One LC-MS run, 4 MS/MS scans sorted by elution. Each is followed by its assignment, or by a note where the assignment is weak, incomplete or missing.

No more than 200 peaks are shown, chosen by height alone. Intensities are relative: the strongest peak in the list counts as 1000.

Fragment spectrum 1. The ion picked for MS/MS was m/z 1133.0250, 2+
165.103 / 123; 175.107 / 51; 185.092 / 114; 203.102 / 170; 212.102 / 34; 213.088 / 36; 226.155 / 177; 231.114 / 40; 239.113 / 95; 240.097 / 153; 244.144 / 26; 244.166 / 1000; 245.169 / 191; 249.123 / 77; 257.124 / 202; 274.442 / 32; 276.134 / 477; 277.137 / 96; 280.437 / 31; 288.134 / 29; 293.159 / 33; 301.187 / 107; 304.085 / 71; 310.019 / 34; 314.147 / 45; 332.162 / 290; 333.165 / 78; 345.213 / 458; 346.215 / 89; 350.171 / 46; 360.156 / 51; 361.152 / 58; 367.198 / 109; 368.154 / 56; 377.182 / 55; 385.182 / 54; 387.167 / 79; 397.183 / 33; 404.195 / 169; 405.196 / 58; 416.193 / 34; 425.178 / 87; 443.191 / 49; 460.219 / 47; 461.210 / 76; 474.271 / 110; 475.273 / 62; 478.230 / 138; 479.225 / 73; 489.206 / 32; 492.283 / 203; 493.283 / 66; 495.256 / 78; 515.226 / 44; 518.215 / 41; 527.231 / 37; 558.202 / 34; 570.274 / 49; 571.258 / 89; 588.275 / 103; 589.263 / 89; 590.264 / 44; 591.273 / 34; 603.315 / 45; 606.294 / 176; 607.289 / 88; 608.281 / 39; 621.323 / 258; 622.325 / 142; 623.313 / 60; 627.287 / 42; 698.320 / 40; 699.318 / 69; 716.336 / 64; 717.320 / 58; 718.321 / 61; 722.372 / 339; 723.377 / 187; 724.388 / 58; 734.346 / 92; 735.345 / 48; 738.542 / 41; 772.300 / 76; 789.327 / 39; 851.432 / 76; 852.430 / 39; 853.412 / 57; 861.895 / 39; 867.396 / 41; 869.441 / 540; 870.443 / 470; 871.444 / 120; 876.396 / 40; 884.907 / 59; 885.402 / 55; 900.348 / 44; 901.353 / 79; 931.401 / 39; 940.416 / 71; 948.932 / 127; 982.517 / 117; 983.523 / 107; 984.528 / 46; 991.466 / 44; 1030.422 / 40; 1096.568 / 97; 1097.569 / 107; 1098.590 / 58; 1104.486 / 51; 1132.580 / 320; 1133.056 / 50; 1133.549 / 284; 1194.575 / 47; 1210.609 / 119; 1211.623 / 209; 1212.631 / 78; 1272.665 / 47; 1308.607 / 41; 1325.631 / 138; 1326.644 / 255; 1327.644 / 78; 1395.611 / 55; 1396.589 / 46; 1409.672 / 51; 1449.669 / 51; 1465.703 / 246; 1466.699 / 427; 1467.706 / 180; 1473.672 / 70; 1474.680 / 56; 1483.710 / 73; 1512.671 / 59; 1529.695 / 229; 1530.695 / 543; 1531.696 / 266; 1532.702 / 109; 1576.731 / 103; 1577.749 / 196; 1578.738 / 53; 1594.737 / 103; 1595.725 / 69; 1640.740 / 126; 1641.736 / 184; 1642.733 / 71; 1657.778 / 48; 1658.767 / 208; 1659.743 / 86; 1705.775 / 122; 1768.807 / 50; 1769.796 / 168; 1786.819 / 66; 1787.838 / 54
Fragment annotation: 175.107 is a2, 185.092 is b2-H2O, 203.102 is b2, 226.155 is y2-H2O, 231.114 is int TF-H2O, 244.166 is y2, 245.169 is y2 iso1, 249.123 is int TF, 257.124 is int QQ, 276.134 is int FQ, 277.137 is int FQ iso1, 314.147 is int QQG, 332.162 is b3-H2O, 333.165 is b3-H2O iso1, 345.213 is y3, 346.215 is y3 iso1, 350.171 is b3, 377.182 is int TFQ, 385.182 is int QQQ, 404.195 is int FQQ, 405.196 is int FQQ iso1, 460.219 is b4-H2O, 474.271 is y4-H2O, 475.273 is y4-H2O iso1, 478.230 is b4, 492.283 is y4, 493.283 is y4 iso1, 588.275 is b5-H2O, 589.263 is b5-NH3, 590.264 is b5-NH3 iso1, 591.273 is b5-NH3 iso2, 603.315 is y5-H2O, 606.294 is b5, 621.323 is y5, 622.325 is y5 iso1, 716.336 is b6-H2O, 717.320 is b6-NH3, 718.321 is b6-NH3 iso1, 722.372 is y6, 723.377 is y6 iso1, 734.346 is b6, 735.345 is b6 iso1, 851.432 is y7-H2O, 852.430 is y7-H2O iso1, 869.441 is y7, 870.443 is y7 iso1, 871.444 is y7 iso2, 948.932 is y16-NH3++, 982.517 is y8, 983.523 is y8 iso1, 984.528 is y8 iso2, 1096.568 is y9, 1097.569 is y9 iso1, 1210.609 is y10, 1211.623 is y10 iso1, 1212.631 is y10 iso2, 1308.607 is y11-NH3, 1325.631 is y11, 1326.644 is y11 iso1, 1327.644 is y11 iso2, 1465.703 is y13-CH4SO, 1466.699 is y13-CH4SO iso1, 1467.706 is y13-CH4SO iso2, 1512.671 is y13-NH3, 1529.695 is y13, 1530.695 is y13 iso1, 1531.696 is y13 iso2, 1532.702 is y13 iso3, 1640.740 is y14-NH3, 1641.736 is y14-NH3 iso1, 1642.733 is y14-NH3 iso2
Leading candidate: TTFQQQGM(ox)DNNIFTEFTPK with an M+2 precursor (confidence 0.99)
Residues whose order the peaks leave open: G7-M8, P18-K19

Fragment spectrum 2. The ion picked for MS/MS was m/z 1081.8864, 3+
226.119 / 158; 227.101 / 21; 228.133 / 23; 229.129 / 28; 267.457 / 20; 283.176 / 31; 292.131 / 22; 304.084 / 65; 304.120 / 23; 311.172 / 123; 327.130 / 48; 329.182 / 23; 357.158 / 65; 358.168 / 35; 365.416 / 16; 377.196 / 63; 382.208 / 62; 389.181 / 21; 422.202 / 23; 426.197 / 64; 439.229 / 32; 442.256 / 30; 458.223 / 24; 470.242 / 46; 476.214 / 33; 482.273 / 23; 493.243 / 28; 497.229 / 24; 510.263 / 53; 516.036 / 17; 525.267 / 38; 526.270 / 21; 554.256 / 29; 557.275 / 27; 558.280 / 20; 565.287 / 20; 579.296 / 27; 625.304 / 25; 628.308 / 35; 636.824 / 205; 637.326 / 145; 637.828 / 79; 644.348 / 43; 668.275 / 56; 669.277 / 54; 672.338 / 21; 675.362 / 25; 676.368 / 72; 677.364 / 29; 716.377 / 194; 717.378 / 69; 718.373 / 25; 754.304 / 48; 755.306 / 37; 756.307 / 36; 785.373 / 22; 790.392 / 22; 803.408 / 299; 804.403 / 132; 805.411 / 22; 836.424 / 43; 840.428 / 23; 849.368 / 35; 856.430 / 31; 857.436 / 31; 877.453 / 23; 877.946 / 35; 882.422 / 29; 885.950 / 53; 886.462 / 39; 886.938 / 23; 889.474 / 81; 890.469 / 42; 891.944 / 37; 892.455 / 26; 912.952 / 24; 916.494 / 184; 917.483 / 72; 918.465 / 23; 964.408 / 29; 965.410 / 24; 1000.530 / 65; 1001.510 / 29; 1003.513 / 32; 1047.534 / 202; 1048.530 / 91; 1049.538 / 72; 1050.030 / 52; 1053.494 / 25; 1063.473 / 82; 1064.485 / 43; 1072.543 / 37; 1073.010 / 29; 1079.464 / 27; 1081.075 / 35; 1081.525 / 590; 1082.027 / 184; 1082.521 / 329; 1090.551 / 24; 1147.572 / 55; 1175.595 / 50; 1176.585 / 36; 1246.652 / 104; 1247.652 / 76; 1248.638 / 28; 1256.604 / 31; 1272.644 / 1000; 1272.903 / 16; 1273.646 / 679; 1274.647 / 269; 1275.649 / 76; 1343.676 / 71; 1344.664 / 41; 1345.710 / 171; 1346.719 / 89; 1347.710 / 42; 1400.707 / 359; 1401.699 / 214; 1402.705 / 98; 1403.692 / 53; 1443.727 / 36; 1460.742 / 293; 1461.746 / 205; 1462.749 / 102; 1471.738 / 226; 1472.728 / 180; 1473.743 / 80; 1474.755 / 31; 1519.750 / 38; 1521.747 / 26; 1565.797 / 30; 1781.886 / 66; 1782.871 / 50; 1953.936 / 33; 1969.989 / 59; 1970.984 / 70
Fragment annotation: 226.119 is int PQ, 228.133 is int LN, 229.129 is y2-NH3, 311.172 is int PNV, 327.130 is int DPN, 329.182 is int TLN, 357.158 is int PQM, 377.196 is y3, 382.208 is int PNVA, 426.197 is int VDPN, 439.229 is int PNVAG, 470.242 is int PQML, 510.263 is int PNVAGA, 557.275 is int PQMLS, 558.280 is int PQMLS iso1, 565.287 is b11-H2O++, 579.296 is y10-H2O++, 628.308 is y11-NH3++, 636.824 is y11++, 637.326 is y11++ iso1, 637.828 is y11++ iso2, 672.338 is y12++, 676.368 is b6, 716.377 is y6, 717.378 is y6 iso1, 803.408 is y7, 836.424 is b16++, 877.453 is b17-NH3++, 885.950 is b17++, 889.474 is b8, 912.952 is b18-NH3++, 916.494 is y8, 1003.513 is b9, 1047.534 is y9, 1048.530 is y9 iso1, 1049.538 is y9 iso2, 1072.543 is b10-H2O, 1090.551 is b10, 1147.572 is b11, 1175.595 is y10, 1246.652 is b12, 1247.652 is b12 iso1, 1272.644 is y11, 1273.646 is y11 iso1, 1274.647 is y11 iso2, 1275.649 is y11 iso3, 1343.676 is y12, 1345.710 is b13, 1346.719 is b13 iso1, 1400.707 is y13, 1401.699 is y13 iso1, 1402.705 is y13 iso2, 1443.727 is b14-NH3, 1460.742 is b14, 1461.746 is b14 iso1, 1462.749 is b14 iso2, 1471.738 is y14, 1781.886 is y17, 1969.989 is b20, 1970.984 is b20 iso1
Leading candidate: KTTMTLNVNSGVVDPNVAGAPQMLSPLEMAR with an M+2 precursor (confidence 0.99)
Residues whose order the peaks leave open: K1-L6, N7-V8, P15-N16, P26-E28, M29-R31

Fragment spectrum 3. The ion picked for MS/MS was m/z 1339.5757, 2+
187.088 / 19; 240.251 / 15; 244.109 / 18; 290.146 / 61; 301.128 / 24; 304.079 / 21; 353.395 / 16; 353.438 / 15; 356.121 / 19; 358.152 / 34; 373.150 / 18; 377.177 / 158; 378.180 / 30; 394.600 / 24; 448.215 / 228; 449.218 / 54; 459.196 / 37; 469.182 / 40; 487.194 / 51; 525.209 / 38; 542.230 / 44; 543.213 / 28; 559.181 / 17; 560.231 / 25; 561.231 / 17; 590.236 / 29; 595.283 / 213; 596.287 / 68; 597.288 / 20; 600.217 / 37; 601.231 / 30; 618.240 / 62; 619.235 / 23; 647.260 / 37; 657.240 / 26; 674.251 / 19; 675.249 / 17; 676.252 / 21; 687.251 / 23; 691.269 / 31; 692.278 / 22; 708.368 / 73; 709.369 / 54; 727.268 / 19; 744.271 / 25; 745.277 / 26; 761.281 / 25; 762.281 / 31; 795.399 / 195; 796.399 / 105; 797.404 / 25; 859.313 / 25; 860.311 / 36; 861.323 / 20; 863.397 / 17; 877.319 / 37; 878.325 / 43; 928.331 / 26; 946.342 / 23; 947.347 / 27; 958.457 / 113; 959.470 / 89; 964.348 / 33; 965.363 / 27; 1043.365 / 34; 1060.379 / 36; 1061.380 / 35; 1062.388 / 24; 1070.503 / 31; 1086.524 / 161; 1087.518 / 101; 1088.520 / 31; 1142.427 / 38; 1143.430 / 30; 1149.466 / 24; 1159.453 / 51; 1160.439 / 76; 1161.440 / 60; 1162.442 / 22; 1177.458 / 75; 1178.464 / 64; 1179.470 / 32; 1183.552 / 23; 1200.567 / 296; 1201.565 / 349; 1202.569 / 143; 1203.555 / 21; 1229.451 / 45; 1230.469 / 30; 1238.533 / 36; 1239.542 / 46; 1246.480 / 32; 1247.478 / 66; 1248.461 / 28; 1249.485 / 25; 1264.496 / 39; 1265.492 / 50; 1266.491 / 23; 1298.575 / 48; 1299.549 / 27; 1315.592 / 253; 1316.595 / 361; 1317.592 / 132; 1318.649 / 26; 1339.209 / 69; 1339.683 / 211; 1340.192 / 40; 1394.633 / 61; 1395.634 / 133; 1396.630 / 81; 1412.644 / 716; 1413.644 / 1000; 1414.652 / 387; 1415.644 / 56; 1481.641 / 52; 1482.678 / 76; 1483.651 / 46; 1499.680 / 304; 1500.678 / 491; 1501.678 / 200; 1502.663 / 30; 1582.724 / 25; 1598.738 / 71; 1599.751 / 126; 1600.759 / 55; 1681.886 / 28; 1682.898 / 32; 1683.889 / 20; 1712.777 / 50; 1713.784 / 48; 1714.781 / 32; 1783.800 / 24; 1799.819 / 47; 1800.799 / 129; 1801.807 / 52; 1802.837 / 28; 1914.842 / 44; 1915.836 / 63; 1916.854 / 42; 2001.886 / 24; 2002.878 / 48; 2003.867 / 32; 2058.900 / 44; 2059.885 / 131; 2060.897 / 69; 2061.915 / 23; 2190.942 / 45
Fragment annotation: 244.109 is int GW, 290.146 is y2, 301.128 is b3, 358.152 is b4, 373.150 is int WGE, 377.177 is y3, 378.180 is y3 iso1, 448.215 is y4, 449.218 is y4 iso1, 459.196 is a5, 469.182 is b5-H2O, 487.194 is b5, 590.236 is a6, 595.283 is y5, 596.287 is y5 iso1, 597.288 is y5 iso2, 600.217 is b6-H2O, 618.240 is b6, 657.240 is b7-H2O, 708.368 is y6, 709.369 is y6 iso1, 744.271 is b8-H2O, 745.277 is b8-H2O iso1, 762.281 is b8, 795.399 is y7, 796.399 is y7 iso1, 797.404 is y7 iso2, 859.313 is b9-H2O, 860.311 is b9-H2O iso1, 877.319 is b9, 878.325 is b9 iso1, 946.342 is b10-H2O, 947.347 is b10-H2O iso1, 958.457 is y8, 964.348 is b10, 1060.379 is b11-H2O, 1061.380 is b11-H2O iso1, 1062.388 is b11-H2O iso2, 1086.524 is y9, 1087.518 is y9 iso1, 1088.520 is y9 iso2, 1149.466 is a12, 1159.453 is b12-H2O, 1160.439 is b12-NH3, 1161.440 is b12-NH3 iso1, 1162.442 is b12-NH3 iso2, 1177.458 is b12, 1178.464 is b12 iso1, 1179.470 is b12 iso2, 1200.567 is y10, 1201.565 is y10 iso1, 1202.569 is y10 iso2, 1246.480 is b13-H2O, 1247.478 is b13-NH3, 1264.496 is b13, 1265.492 is b13 iso1, 1266.491 is b13 iso2, 1298.575 is y11-NH3, 1315.592 is y11, 1316.595 is y11 iso1, 1317.592 is y11 iso2, 1394.633 is y12-H2O, 1395.634 is y12-H2O iso1, 1396.630 is y12-H2O iso2, 1412.644 is y12, 1413.644 is y12 iso1, 1414.652 is y12 iso2, 1415.644 is y12 iso3, 1499.680 is y13, 1500.678 is y13 iso1, 1501.678 is y13 iso2, 1598.738 is y14, 1599.751 is y14 iso1, 1600.759 is y14 iso2, 1712.777 is y15, 1713.784 is y15 iso1, 1714.781 is y15 iso2, 1799.819 is y16, 1914.842 is y17, 1915.836 is y17 iso1, 1916.854 is y17 iso2, 2001.886 is y18, 2002.878 is y18 iso1, 2003.867 is y18 iso2, 2058.900 is y19
Leading candidate: GGWGEMGSDSNVSPN(deam)NQYSLFASDR with an M+2 precursor (confidence 0.80); or GGWGEMGSDSNVSPNN(deam)QYSLFASDR with an M+2 precursor (confidence 0.10)

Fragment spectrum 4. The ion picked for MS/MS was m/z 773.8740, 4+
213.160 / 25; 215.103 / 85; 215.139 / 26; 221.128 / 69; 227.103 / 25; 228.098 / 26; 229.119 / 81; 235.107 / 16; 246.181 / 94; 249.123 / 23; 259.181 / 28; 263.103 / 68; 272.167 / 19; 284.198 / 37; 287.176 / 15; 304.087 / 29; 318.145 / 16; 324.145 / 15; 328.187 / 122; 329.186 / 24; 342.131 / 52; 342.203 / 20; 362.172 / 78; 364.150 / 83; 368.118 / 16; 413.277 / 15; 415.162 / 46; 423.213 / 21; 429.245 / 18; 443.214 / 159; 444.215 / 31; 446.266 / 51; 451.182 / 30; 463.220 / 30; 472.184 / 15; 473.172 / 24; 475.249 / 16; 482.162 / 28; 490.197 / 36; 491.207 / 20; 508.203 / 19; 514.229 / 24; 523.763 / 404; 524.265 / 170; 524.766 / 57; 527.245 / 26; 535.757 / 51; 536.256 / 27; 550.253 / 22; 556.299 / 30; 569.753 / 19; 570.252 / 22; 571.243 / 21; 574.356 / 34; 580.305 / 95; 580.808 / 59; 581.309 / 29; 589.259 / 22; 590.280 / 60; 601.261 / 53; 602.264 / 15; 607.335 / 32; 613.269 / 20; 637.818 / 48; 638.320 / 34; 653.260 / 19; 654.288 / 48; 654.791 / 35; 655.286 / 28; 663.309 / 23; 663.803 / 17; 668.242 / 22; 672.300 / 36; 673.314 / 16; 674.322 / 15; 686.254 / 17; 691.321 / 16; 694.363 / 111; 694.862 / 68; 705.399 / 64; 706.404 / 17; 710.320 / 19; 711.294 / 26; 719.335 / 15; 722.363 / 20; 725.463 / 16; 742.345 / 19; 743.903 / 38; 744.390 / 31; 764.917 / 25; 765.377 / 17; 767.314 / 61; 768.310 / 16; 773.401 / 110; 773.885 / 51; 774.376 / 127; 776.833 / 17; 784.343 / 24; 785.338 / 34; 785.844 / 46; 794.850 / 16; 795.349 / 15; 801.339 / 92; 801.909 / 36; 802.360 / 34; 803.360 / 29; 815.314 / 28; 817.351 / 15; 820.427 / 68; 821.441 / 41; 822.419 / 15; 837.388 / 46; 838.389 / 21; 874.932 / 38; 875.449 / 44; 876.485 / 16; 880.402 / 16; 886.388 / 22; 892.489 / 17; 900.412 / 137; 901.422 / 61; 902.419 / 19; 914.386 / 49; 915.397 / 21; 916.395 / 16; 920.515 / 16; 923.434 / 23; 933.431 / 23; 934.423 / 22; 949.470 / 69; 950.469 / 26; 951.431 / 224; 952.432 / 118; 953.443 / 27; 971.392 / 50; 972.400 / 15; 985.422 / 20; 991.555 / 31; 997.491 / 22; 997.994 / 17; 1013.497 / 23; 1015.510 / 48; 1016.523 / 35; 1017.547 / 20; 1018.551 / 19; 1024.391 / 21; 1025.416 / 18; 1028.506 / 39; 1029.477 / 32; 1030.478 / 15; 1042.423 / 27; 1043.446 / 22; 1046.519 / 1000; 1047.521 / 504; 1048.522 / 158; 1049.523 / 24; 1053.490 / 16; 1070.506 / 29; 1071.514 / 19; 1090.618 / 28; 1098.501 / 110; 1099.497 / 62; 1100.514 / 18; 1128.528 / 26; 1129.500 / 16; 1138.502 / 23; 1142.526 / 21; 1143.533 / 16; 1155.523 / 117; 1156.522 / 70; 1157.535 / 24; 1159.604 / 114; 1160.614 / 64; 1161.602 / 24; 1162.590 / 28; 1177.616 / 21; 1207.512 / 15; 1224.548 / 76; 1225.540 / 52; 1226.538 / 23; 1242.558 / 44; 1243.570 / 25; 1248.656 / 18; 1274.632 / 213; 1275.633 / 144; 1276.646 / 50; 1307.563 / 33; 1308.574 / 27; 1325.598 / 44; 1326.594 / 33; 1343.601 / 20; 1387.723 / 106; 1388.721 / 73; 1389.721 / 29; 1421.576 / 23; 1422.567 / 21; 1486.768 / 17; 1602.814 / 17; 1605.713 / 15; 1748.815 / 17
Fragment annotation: 213.160 is int IV, 215.103 is int DV, 221.128 is int TF-CO, 227.103 is int PE, 229.119 is int ID, 235.107 is int FD-CO, 246.181 is y2, 249.123 is int TF, 263.103 is int FD, 284.198 is b3, 324.145 is int WH, 328.187 is int DVI, 342.131 is int PED, 342.203 is int IDI, 362.172 is int FDV, 364.150 is int TFD, 368.118 is int HDD, 423.213 is int VWH, 443.214 is int DVID, 444.215 is int DVID iso1, 446.266 is y4, 451.182 is int STFD, 463.220 is int TFDV, 473.172 is int PEDM, 482.162 is int HDDN, 523.763 is y9++, 524.265 is y9++ iso1, 524.766 is y9++ iso2, 569.753 is b10-NH3++, 570.252 is b10-NH3++ iso1, 574.356 is y5, 580.305 is y10++, 580.808 is y10++ iso1, 581.309 is y10++ iso2, 601.261 is int PEDMK, 602.264 is int PEDMK iso1, 607.335 is b5, 613.269 is b11-NH3++, 637.818 is y11++, 638.320 is y11++ iso1, 663.309 is b12-H2O++, 672.300 is b12++, 694.363 is y12++, 694.862 is y12++ iso1, 705.399 is y6, 706.404 is y6 iso1, 722.363 is b6, 743.903 is y13++, 794.850 is b14-NH3++, 795.349 is b14-NH3++ iso1, 820.427 is y7, 837.388 is b7, 838.389 is b7 iso1, 874.932 is y15++, 900.412 is b16-H2O++, 923.434 is a8, 933.431 is b8-H2O, 949.470 is y8, 950.469 is y8 iso1, 951.431 is b8, 952.432 is b8 iso1, 953.443 is b8 iso2, 997.491 is y18++, 997.994 is y18++ iso1, 1028.506 is y9-H2O, 1046.519 is y9, 1047.521 is y9 iso1, 1048.522 is y9 iso2, 1049.523 is y9 iso3, 1070.506 is a9, 1071.514 is a9 iso1, 1098.501 is b9, 1099.497 is b9 iso1, 1138.502 is b10-NH3, 1155.523 is b10, 1156.522 is b10 iso1, 1157.535 is b10 iso2, 1159.604 is y10, 1160.614 is y10 iso1, 1224.548 is b11-H2O, 1242.558 is b11, 1243.570 is b11 iso1, 1274.632 is y11, 1275.633 is y11 iso1, 1276.646 is y11 iso2, 1325.598 is b12-H2O, 1326.594 is b12-H2O iso1, 1343.601 is b12, 1387.723 is y12, 1388.721 is y12 iso1, 1389.721 is y12 iso2, 1486.768 is y13, 1605.713 is b14
Leading candidate: AIVWHDDNFGSTFDVIDIPEDMKAEVK with an M+1 precursor (confidence 0.99)
Residues whose order the peaks leave open: A1-V3, W4-H5, F13-D14, A24-E25, V26-K27

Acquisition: In terms of species, the sample is from Maribacter sp. MAR_2009_72. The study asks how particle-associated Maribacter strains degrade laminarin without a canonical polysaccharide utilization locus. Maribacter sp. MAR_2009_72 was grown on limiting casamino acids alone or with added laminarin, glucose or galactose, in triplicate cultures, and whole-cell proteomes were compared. Cells pelleted, bead-beating lysis, short SDS-PAGE run, in-gel trypsin digestion, C18 desalting; EASY-nLC 1200 with self-packed C18 column, 85 min gradient, Q Exactive HF data-dependent top 15 acquisition, label-free quantification. Experimental condition: strain: MAR_2009_72 (DSM 29384); material: cells; medium: HaHa_100V with 0.3 g/L casamino acids; treatment: galactose; dose: 2 g/L; time: harvest at OD600 0.25. Proteolytic enzyme: trypsin. Mass spectrometer: Q Exactive HF. Fragmentation method: HCD.